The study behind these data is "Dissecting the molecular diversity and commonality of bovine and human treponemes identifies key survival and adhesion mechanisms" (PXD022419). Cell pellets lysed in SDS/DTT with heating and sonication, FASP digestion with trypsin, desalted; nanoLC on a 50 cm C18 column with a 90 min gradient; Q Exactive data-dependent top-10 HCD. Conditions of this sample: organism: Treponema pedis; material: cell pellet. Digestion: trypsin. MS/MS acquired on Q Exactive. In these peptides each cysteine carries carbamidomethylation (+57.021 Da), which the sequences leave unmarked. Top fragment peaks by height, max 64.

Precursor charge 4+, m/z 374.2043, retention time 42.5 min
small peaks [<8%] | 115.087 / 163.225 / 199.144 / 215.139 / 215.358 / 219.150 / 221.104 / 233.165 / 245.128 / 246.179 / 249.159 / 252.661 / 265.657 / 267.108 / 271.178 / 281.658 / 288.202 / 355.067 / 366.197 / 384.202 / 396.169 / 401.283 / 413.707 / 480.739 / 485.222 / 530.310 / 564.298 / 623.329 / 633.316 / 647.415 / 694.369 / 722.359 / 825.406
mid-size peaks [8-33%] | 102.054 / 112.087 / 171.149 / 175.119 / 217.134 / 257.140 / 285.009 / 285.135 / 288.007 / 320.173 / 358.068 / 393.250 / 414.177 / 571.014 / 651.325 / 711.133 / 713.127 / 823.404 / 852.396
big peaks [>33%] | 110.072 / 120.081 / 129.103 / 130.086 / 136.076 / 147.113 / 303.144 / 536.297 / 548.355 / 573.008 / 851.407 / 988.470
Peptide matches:
#1 LYRPFSAEHFVK | 0.90
Formula: C72H104N18O17
Mass error: +3.6 ppm
Matched intensity: 39%
Bond coverage: 5 of 11
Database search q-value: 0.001
Source protein: Pyruvate ferredoxin/flavodoxin oxidoreductase (TPE_0803, S6A867)
Measured neutral mass: 1492.788 Da
Stretches of unproven order: L1-R3, F5-H9
Annotation: 147.113 y1 | 246.179 y2 | 393.250 y3 | 217.134 b3 2+ | 530.310 b4 | 265.657 b4 2+ | 129.103 y1-H2O | 130.086 y1-NH3 | 249.159 a2 | 384.202 internal HFV | 396.169 internal EHF-H2O | 414.177 internal EHF | 564.298 internal YRPF | 102.054 E immonium | 110.072 H immonium | 112.087 R-NH3 immonium | 120.081 F immonium | 136.076 Y immonium